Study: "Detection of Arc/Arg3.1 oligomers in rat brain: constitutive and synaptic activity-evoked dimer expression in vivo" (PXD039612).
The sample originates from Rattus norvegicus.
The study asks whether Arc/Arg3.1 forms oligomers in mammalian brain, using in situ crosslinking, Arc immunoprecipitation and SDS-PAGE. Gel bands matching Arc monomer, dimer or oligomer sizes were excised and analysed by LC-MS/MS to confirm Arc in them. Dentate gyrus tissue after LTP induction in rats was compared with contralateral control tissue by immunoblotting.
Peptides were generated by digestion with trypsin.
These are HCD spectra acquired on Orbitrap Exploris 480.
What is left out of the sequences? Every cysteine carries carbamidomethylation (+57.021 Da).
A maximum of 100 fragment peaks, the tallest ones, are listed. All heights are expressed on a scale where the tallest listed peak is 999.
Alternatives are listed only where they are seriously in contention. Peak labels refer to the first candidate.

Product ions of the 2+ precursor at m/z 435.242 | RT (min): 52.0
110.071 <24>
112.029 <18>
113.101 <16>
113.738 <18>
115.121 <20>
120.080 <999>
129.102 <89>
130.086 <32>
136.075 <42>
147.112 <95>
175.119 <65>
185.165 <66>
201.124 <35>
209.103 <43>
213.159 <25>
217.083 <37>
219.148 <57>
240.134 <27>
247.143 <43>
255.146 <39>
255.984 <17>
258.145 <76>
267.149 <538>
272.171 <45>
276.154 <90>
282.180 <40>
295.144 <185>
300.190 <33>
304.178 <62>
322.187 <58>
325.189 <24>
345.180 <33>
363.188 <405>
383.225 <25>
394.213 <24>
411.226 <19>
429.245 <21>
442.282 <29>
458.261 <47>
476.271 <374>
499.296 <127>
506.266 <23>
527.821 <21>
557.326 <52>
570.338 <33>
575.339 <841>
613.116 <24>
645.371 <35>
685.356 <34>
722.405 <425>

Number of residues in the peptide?
Residues: 7.

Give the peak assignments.
| m/z | ion |
|---|---|
| 147.112 | y1+ +K |
| 276.154 | y2+ +E |
| 363.188 | y3+ +S |
| 476.271 | y4+ +L |
| 575.339 | y5+ +V |
| 722.405 | y6+ +F |
| 295.144 | b2+ +FF |
| 394.213 | b3+ +V |
| 129.102 | y1-H2O+ |
| 130.086 | y1-NH3+ |
| 258.145 | y2-H2O+ |
| 345.180 | y3-H2O+ |
| 458.261 | y4-H2O+ |
| 557.326 | y5-H2O+ |
| 267.149 | a2+ |
| 185.165 | int VL-CO |
| 201.124 | int LS |
| 213.159 | int VL |
| 217.083 | int SE |
| 219.148 | int FV-CO |
| 247.143 | int FV |
| 282.180 | int VLS-H2O |
| 300.190 | int VLS |
| 120.080 | Imm-F |

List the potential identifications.
1) FFVLSEK, probability 99%